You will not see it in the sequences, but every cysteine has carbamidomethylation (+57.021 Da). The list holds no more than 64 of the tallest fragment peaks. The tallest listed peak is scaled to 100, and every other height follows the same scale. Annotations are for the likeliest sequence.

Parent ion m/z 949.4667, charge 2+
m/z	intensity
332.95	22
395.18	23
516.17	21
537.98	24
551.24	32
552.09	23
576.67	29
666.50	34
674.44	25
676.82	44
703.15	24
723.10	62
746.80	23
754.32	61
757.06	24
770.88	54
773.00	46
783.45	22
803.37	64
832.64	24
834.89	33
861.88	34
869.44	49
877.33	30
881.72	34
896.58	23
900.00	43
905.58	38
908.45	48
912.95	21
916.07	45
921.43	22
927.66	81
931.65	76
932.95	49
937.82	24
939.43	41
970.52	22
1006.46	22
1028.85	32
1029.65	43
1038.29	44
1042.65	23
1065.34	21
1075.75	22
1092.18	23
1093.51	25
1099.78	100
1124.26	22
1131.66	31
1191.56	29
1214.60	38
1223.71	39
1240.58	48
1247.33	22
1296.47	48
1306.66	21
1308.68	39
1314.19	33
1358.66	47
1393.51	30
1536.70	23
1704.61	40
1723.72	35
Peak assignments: 551.24 = y_10²⁺, 674.44 = y_6, 869.44 = b_8, 1029.65 = y_9, 1093.51 = b_10-H2O, 1723.72 = b_16
Putative peptide: FYDVSEGAIEIDGVDIR [90%]
Modified residues: none; Molecular formula: C84H128N20O30; Theoretical neutral mass: 1896.9105 Da; Share of listed intensity explained: 9%; Cleavages seen: 4 of 16; Organism: Trichococcus patagoniensis; Precursor neutral mass: 1896.919 Da

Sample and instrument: Species of origin: Trichococcus patagoniensis. The study examines cold adaptation in the psychrotolerant bacterium Trichococcus patagoniensis, which grows best at 30 °C but can grow below 0 °C and produces exopolysaccharide in the cold. Proteomes of cells grown at 0 °C and 30 °C were compared in quadruplicate cultures. Each sample was split into 4 gel slices, and the exopolysaccharide was characterised. The peptides come from proteins digested with trypsin. Instrument: LTQ Orbitrap; fragmentation: CID. Fragment masses are of low resolution, good to about 0.5 m/z.